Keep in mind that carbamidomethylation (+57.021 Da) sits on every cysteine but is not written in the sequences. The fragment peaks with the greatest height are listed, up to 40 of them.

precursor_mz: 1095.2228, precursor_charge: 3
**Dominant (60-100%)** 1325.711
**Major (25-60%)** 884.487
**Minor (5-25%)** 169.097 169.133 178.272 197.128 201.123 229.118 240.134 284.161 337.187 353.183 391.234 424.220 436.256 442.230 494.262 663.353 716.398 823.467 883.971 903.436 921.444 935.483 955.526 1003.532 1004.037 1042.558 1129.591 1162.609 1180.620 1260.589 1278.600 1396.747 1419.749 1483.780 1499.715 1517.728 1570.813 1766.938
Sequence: unknown
Precursor neutral mass: 3282.647 Da

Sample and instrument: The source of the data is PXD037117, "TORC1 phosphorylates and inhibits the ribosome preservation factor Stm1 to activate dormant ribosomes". Organisms in this study: Saccharomyces cerevisiae and Homo sapiens. Spectra were acquired on Orbitrap Fusion Lumos.